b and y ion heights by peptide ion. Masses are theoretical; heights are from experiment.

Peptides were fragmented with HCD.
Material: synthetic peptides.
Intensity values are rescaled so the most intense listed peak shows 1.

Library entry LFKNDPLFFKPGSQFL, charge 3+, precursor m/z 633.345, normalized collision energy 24
1250.693 0.01 [b10]
1122.598 0.12 [b9]
1070.567 0.27 [y9]
975.530 0.14 [b8]
923.499 0.29 [y8]
892.972 0.05 [y15(2+)]
883.967 0.39 [b15(2+)]
828.461 0.30 [b7]
819.438 0.08 [y14(2+)]
810.433 1.00 [b14(2+)]
776.430 0.13 [y7]
746.403 0.06 [b13(2+)]
715.377 0.16 [b6]
702.887 0.01 [b12(2+)]
648.335 0.25 [y6]
640.856 0.03 [y11(2+)]
625.850 0.04 [b10(2+)]
618.325 0.16 [b5]
561.803 0.05 [b9(2+)]
535.787 0.08 [y9(2+)]
503.298 0.02 [b4]
488.269 0.14 [b8(2+)]
462.253 0.03 [y8(2+)]
414.734 0.19 [b7(2+)]
358.192 0.14 [b6(2+)]
279.170 0.36 [y2]
261.160 0.06 [b2]
132.102 0.24 [y1]

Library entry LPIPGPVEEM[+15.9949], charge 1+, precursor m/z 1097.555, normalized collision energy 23
984.471 0.03 [y9]
932.509 0.10 [b9]
887.418 0.07 [y8]
803.466 0.06 [b8]
774.334 1.00 [y7]
674.424 0.05 [b7]
620.260 0.04 [y5]

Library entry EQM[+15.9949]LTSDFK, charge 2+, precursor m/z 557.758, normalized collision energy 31
857.407 0.39 [y7]
710.372 0.64 [y6]
597.288 1.00 [y5]
496.240 0.48 [y4]
429.207 0.06 [y7(2+)]
409.208 0.12 [y3]
405.144 0.05 [b3]
294.181 0.85 [y2]
258.108 0.11 [b2]
147.113 0.18 [y1]

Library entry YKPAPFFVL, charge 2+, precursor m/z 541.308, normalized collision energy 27
950.513 0.29 [b8]
918.545 0.04 [y8]
851.445 1.00 [b7]
790.450 0.22 [y7]
704.377 0.36 [b6]
622.360 0.16 [y5]
557.308 0.01 [b5]
475.760 0.07 [b8(2+)]
460.255 0.05 [b4]
426.226 0.25 [b7(2+)]
378.239 0.02 [y3]
352.692 0.04 [b6(2+)]
292.166 0.26 [b2]
279.158 0.01 [b5(2+)]
231.170 0.39 [y2]
132.102 0.37 [y1]